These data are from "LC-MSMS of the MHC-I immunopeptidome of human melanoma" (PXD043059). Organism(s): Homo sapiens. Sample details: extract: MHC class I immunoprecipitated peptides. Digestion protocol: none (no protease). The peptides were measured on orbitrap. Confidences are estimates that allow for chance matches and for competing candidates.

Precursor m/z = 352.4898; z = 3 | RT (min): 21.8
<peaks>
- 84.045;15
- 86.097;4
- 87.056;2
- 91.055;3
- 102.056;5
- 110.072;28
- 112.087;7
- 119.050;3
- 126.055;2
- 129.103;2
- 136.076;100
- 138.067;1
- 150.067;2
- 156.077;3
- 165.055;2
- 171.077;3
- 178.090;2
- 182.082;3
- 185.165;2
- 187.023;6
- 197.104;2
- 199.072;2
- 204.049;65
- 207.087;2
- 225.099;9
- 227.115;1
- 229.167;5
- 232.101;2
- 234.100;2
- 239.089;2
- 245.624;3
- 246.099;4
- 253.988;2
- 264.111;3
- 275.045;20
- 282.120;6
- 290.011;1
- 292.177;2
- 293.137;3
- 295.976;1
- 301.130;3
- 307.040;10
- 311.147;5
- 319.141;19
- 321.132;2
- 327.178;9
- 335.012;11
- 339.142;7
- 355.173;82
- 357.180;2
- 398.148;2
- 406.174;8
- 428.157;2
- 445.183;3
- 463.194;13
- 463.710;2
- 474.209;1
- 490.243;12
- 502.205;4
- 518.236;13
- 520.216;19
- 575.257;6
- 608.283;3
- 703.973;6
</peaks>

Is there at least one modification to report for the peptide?
None to report.

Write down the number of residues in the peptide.
It contains 9 residues.

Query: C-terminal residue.
Tyrosine, Y.

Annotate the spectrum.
{"y1": 182.08, "y2": 319.14, "y3": 406.17, "y4": 463.19, "y4^2": 232.10, "y5": 520.22, "y8^2": 463.71, "y2-H2O": 301.13, "y4-H2O": 445.18, "y5-H2O": 502.21, "b2-H2O": 199.07, "b3-H2O": 355.17, "b3-H2O^2": 178.09, "b4-H2O": 518.24, "b5-H2O": 575.26, "a1": 102.06, "internal-SH-CO": 197.10, "internal-SH-H2O": 207.09, "internal-SH": 225.10, "internal-GSH-H2O": 264.11, "internal-GSH": 282.12, "internal-GGSH": 339.14, "immonium E-H2O": 84.05, "immonium H": 110.07, "immonium R-NH3": 112.09, "immonium Y": 136.08}

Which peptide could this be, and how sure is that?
{"ESRYGGSHY": "99%"}

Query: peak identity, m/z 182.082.
At m/z 182.082 the ion is y1, which denotes the last residue (Y), charge 1+.

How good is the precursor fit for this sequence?
Calculated m/z: 352.4896; error: +0.7 ppm.

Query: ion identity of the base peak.
m/z 136.076 is due to immonium Y, that is, the immonium ion of tyrosine.

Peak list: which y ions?
y1, y2, y3, y4, y5 and y8.